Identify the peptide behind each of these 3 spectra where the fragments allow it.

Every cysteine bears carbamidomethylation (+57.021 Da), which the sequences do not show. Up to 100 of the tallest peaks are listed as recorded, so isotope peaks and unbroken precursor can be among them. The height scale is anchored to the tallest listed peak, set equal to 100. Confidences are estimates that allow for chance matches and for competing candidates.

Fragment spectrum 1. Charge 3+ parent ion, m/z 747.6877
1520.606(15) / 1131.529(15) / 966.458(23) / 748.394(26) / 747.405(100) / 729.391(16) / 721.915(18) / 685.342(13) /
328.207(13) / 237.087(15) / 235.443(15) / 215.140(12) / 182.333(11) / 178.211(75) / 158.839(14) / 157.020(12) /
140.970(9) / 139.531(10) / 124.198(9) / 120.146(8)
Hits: unknown

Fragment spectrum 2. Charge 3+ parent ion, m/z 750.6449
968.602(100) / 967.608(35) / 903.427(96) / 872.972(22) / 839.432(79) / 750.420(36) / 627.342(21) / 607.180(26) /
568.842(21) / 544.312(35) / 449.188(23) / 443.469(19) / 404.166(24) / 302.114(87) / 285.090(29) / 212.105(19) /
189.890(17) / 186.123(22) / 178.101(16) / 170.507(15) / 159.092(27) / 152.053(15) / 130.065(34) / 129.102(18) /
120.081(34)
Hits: no reliable match

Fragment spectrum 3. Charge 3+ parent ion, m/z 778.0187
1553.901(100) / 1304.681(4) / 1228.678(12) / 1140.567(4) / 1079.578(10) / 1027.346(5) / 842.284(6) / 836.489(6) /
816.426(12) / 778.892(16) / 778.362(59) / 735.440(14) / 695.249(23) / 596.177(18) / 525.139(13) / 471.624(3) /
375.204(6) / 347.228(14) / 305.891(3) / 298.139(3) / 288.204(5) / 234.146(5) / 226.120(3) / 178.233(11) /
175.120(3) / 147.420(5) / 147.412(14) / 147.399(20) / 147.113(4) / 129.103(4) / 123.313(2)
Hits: none found

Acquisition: Species listed for the study: Spodoptera frugiperda and Trichoplusia ni. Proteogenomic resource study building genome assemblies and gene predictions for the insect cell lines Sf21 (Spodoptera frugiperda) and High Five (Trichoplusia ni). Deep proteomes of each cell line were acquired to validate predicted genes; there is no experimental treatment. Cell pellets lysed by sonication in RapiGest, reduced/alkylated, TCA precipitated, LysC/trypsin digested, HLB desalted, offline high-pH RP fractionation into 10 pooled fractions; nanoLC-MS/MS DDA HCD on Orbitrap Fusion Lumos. Proteolytic enzyme: trypsin. The software merged each recognised isotope cluster into one peak at charge 1.